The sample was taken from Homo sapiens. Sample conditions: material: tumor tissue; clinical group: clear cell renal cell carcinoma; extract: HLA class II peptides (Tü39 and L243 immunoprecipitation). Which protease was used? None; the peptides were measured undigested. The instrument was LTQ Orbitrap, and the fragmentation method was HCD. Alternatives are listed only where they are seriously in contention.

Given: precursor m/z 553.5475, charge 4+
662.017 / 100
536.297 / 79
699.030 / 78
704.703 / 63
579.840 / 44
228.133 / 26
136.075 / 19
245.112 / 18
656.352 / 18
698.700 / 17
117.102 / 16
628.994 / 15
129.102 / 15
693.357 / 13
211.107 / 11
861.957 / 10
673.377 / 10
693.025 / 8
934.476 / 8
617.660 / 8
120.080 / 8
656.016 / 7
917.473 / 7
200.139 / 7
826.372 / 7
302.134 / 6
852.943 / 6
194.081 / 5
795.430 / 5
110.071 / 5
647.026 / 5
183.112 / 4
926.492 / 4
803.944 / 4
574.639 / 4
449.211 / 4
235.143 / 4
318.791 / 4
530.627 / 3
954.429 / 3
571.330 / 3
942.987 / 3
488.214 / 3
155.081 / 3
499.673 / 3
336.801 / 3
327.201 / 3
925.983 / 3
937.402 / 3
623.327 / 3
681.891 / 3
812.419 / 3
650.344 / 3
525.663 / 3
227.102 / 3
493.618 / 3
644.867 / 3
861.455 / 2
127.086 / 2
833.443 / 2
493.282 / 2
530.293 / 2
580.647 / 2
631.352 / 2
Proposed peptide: VQVYDYREKRARVVFGPE - 0.99
Modified residues: none
Explained intensity: 63%
Bonds covered: 8 of 17
Source protein: Major vault protein (MVP, Q14764)
Protein positions: 468-485
Measured neutral mass: 2210.161 Da
Interpreted peaks: 120.080 = Imm-F, 127.086 = int. GP-CO, 136.075 = Imm-Y, 155.081 = int. GP, 200.139 = a(2), 211.107 = b(2)-NH3, 227.102 = y(2)-H2O, 228.133 = b(2), 245.112 = y(2), 302.134 = y(3), 327.201 = b(3), 449.211 = int. YRE, 536.297 = y(13)³⁺, 571.330 = y(10)-NH3²⁺, 574.639 = y(14)³⁺, 579.840 = y(10)²⁺, 628.994 = y(15)³⁺, 656.352 = b(16)³⁺, 662.017 = y(16)³⁺, 704.703 = y(17)³⁺, 795.430 = y(13)-NH3²⁺, 803.944 = y(13)²⁺, 852.943 = y(14)-NH3²⁺, 861.455 = y(14)²⁺, 934.476 = y(15)-NH3²⁺, 942.987 = y(15)²⁺